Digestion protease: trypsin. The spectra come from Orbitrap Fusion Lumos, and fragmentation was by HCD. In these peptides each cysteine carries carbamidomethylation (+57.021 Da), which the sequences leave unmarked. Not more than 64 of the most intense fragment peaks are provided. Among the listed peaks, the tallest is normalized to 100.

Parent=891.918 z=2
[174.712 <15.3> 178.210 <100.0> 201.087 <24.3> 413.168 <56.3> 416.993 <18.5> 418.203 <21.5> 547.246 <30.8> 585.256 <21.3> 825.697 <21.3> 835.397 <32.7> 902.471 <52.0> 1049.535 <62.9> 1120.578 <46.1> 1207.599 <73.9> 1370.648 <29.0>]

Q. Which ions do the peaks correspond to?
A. 418.203 -> y(3)+ +NER; 547.246 -> y(4)+ +E; 902.471 -> y(6)+ +K(gg)L; 1049.535 -> y(7)+ +F; 1120.578 -> y(8)+ +A; 1207.599 -> y(9)+ +S; 1370.648 -> y(10)+ +Y; 413.168 -> b(4)+; 201.087 -> int. AE

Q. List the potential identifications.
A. (pyro)-QTAEYSAFK(gg)LENER
Match confidence: 99%

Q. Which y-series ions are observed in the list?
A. y3, y4, y6, y7, y8, y9 and y10.

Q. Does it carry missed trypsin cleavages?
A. The peptide contains none.

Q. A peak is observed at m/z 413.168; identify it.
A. The ion b(4)+ accounts for m/z 413.168: the first 4 residues (QTAE), charge 1+.

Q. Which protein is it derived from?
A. Outer dense fiber protein 2 (ODF2, Q5BJF6), residues 497 to 510.